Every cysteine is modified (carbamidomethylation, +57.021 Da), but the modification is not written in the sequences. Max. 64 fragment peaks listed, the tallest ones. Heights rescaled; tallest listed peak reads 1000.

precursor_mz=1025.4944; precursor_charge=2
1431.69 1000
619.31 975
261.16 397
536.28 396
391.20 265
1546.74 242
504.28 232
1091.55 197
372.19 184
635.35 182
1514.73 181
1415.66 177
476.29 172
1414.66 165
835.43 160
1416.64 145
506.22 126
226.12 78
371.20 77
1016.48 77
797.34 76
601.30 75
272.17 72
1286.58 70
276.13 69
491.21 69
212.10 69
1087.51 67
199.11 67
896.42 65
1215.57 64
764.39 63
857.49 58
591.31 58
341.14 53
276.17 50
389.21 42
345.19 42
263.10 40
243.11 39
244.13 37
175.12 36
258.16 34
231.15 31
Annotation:
| m/z | ion |
|---|---|
| 261.16 | y2 |
| 389.21 | y3 |
| 536.28 | y4 |
| 635.35 | y5 |
| 764.39 | y6 |
| 835.43 | y7 |
| 1091.55 | y10 |
| 1431.69 | y13 |
| 1546.74 | y14 |
| 276.17 | b2 |
| 391.20 | b3 |
| 504.28 | b4 |
| 619.31 | b5 |
| 1016.48 | b9 |
| 1087.51 | b10 |
| 1215.57 | b11 |
| 1286.58 | b12 |
| 1415.66 | b13 |
| 1514.73 | b14 |
| 244.13 | y2-NH3 |
| 371.20 | y3-H2O |
| 372.19 | y3-NH3 |
| 1414.66 | y13-NH3 |
| 258.16 | b2-H2O |
| 601.30 | b5-H2O |
| 476.29 | a4 |
| 591.31 | a5 |
| 212.10 | int. PN |
| 243.11 | int. QN |
| 263.10 | int. FD |
| 276.13 | int. FQ |
| 491.21 | int. FDID |
Leading candidate: KFDIDPNEGAQAEVFQNK - 0.99
Monoisotopic mass: 2048.9803 Da
Matched intensity: 87%
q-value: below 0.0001
From protein: Membrane protein insertase YidC (yidC, Q5LW11)
Protein positions: 253-270
Residues the ladder does not order: K1-F2, P6-E8, N17-K18

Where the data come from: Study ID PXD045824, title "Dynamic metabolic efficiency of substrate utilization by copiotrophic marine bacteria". Species listed for the study: Alteromonas macleodii and Ruegeria pomeroyi DSS-3. Conditions of this sample: strain: DSS-3; material: cells; medium: acetate. Digested with trypsin. Instrument: Orbitrap Fusion.